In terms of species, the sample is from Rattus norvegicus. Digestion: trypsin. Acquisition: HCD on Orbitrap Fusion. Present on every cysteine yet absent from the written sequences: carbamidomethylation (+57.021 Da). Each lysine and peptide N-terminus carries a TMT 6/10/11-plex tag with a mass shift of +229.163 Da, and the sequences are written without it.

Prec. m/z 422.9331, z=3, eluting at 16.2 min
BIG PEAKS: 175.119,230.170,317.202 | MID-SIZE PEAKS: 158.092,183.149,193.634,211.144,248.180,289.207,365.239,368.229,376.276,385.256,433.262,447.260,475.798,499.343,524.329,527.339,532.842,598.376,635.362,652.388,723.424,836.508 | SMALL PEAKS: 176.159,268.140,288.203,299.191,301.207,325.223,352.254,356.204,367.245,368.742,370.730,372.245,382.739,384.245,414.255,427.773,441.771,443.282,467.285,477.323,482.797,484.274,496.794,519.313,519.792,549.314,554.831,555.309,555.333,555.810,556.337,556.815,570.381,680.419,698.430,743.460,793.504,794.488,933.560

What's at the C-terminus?
Arginine (R)

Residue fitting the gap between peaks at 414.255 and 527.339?
The separation is 113.084, consistent with leucine or isoleucine (L/I) at residue mass 113.084.

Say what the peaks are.
175.119 (y1); 288.203 (y2); 385.256 (y3); 370.730 (y6++); 475.798 (y8++); 317.202 (b1); 414.255 (b2); 527.339 (b3); 598.376 (b4); 441.771 (b6++); 158.092 (y1-NH3); 367.245 (y3-H2O); 368.229 (y3-NH3); 524.329 (y4-NH3); 652.388 (y5-NH3); 723.424 (y6-NH3); 836.508 (y7-NH3); 933.560 (y8-NH3); 467.285 (y8-NH3++); 433.262 (b6-NH3++); 289.207 (a1); 499.343 (a3); 570.381 (a4); 183.149 (int(PL-CO)); 211.144 (int(PL)); 356.204 (int(AQR)); 230.170 (cleaved tag)

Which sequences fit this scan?
SPLAQRPLR
Chance of being right: 0.99

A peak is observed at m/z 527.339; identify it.
The signal at m/z 527.339 corresponds to b3, namely the first 3 residues (SPL), charge 1+.

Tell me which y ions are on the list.
y1, y2, y3, y6 and y8.

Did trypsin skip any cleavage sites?
Count: 0.